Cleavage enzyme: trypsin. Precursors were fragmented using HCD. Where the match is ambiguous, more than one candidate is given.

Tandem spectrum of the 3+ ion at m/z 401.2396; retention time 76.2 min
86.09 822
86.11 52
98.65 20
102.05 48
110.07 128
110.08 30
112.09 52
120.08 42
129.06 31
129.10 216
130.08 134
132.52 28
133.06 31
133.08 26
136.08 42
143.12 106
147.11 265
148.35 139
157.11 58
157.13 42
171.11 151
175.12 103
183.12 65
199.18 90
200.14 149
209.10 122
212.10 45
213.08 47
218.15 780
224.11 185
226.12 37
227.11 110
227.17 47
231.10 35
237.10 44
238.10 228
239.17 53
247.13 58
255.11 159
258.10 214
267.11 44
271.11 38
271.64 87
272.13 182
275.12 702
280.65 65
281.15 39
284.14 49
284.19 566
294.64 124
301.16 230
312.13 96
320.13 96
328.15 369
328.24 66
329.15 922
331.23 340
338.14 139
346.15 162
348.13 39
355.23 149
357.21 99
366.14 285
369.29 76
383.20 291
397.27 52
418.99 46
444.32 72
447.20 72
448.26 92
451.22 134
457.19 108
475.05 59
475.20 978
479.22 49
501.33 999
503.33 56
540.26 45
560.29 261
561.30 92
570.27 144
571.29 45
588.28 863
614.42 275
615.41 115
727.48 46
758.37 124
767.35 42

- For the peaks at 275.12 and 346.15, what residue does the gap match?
  Here the gap is 71.03, a match for alanine (A) with its residue mass of 71.04.

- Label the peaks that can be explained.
  147.11,y1+
218.15,y2+
331.23,y3+
444.32,y4+
501.33,y5+
614.42,y6+
275.12,b2+
346.15,b3+
475.20,b4+
238.10,b4++
588.28,b5+
294.64,b5++
129.10,y1-H2O+
130.08,y1-NH3+
200.14,y2-H2O+
328.15,b3-H2O+
457.19,b4-H2O+
570.27,b5-H2O+
247.13,a2+
447.20,a4+
560.29,a5+
143.12,internal LG-CO
171.11,internal LG
199.18,internal LL-CO
209.10,internal HA
227.17,internal LL
284.19,internal LLG
320.13,internal HAE-H2O
338.14,internal HAE
355.23,internal GLIA
451.22,internal HAEL
86.09,L/I immonium
102.05,E immonium
110.07,H immonium

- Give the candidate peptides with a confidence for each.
  HHAELLGLIAK (secure, 99%)

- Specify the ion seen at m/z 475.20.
  The peak at m/z 475.20 belongs to b4+, i.e. the first 4 residues (HHAE), charge 1+.

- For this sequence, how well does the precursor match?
  The error is -0.8 ppm relative to the theoretical m/z of 401.2399.